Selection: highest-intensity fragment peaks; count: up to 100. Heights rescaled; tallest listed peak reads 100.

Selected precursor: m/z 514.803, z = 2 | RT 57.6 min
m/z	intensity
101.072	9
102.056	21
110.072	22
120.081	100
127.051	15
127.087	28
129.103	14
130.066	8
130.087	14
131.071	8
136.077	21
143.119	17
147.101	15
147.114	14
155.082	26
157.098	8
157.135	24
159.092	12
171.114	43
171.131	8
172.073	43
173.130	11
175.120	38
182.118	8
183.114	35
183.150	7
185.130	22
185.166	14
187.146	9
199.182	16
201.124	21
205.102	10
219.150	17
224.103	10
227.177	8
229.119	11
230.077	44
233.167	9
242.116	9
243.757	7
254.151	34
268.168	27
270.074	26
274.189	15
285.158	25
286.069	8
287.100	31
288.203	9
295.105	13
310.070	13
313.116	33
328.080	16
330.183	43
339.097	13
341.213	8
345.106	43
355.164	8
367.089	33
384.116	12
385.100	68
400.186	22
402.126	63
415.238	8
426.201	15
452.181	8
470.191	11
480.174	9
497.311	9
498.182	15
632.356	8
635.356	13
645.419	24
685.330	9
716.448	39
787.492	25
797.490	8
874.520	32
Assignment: GPSAAMLLLR
Assignment confidence: confident, 99%
Modified residues: none; Elemental formula: C45H81N13O12S; Intensity explained: 15%; Bonds covered: 6 of 9; Protein: CDC25-like phosphatase YCH1 (YCH1, P42937); Taxon: Saccharomyces cerevisiae; Measured neutral mass: 1027.591 Da; Residues whose order the peaks leave open: G1-P2, M6-L8
Ions assigned: 716.448 is y(6) | 175.120 is y(1) | 874.520 is y(8) | 127.087 is a(2) | 155.082 is b(2) | 787.492 is y(7) | 645.419 is y(5) | 224.103 is b(3)-H2O | 242.116 is b(3) | 288.203 is y(2)

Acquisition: Species: Saccharomyces cerevisiae. The sample: material: mitochondria; genotype: fmp40 deletion; method: Orbitrap Exploris 480, DDA positive mode. The proteins had been digested by trypsin. The experiment used HCD for fragmentation.